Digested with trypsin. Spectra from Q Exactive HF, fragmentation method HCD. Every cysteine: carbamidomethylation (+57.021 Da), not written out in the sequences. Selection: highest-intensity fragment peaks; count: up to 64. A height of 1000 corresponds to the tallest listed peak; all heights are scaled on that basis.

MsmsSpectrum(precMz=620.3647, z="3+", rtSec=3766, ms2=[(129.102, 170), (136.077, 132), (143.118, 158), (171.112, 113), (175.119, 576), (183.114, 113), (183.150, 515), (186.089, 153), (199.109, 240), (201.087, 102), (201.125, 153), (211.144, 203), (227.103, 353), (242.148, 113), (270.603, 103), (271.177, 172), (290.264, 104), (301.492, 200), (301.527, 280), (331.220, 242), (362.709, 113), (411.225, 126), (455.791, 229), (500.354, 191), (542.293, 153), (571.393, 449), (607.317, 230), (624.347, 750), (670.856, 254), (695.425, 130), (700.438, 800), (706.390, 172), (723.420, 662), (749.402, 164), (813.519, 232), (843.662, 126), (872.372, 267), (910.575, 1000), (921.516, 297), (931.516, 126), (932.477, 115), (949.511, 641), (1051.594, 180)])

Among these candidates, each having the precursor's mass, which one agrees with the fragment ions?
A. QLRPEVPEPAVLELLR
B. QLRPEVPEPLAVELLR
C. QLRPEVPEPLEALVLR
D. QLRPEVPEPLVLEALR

Best fit: C
How many b and y ions match? 8 for A, 9 for B, 11 for C and 9 for D.

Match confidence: near certain
Annotated peaks:
y(1) 175.119
y(4) 500.354
y(5) 571.393
y(6) 700.438
y(7) 813.519
y(8) 910.575
y(8)^2 455.791
b(2) 242.148
b(5) 624.347
b(6) 723.420
b(8) 949.511
y(2)-17 271.177
b(5)-17 607.317
b(6)-17 706.390
b(8)-17 932.477
a(6) 695.425
a(8) 921.516
internal PL-28 183.150
internal PE-28 199.109
internal EA 201.087
internal PL 211.144
internal PE 227.103
internal PLEA 411.225